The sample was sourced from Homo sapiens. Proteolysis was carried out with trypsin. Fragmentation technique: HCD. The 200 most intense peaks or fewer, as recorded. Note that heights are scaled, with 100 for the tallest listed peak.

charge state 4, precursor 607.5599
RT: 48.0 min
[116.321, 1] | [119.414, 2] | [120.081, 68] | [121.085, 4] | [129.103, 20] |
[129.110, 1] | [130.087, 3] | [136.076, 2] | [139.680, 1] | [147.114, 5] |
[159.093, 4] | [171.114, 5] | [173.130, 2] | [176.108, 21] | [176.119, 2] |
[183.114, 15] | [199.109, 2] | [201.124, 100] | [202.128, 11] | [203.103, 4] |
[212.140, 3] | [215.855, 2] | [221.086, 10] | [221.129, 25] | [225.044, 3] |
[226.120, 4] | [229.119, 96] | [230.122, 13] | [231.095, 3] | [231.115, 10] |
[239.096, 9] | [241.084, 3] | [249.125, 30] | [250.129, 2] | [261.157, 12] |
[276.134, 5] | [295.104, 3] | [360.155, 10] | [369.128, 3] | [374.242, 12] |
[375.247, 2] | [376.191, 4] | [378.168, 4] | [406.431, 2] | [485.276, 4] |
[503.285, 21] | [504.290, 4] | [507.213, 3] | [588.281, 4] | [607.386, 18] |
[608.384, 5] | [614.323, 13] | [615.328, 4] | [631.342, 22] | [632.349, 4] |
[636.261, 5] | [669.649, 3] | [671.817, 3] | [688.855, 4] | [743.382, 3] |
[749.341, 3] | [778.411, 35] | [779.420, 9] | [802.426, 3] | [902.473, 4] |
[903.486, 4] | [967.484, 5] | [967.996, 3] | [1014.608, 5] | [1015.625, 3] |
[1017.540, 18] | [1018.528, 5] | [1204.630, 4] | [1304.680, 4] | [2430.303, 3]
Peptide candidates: {"VEFTEEEIKTWGTVFQELNK": "90%"}
Mods: none
Molecular formula: C111H167N25O36
Explained intensity: 77%
Backbone bonds with an ion: 8 of 19
Observed mass: 2426.210 Da
Residues the ladder does not order: V1-E2, T4-V14
Peak labels: y1 (147.114); y2 (261.157); y3 (374.242); y4 (503.285); y5 (631.342); y6 (778.411); b2 (229.119); b3 (376.191); y1-H2O (129.103); y1-NH3 (130.087); y4-H2O (485.276); y5-NH3 (614.323); y9-H2O (1017.540); y9-NH3 (1018.528); y11-H2O (1304.680); y15-H2O^2 (902.473); y16-NH3^2 (967.484); a2 (201.124); internal-FT-CO (221.129); internal-FT-H2O (231.115); internal-FT (249.125); internal-FQ (276.134); internal-EFT-H2O (360.155); internal-EFT (378.168); internal-EFTE (507.213); F immonium (120.081); W immonium (159.093); F immonium iso1 (121.085); a2 iso1 (202.128); b2 iso1 (230.122); internal-FT iso1 (250.129); y3 iso1 (375.247); y4 iso1 (504.290); y5-NH3 iso1 (615.328); y5 iso1 (632.349); y6 iso1 (779.420)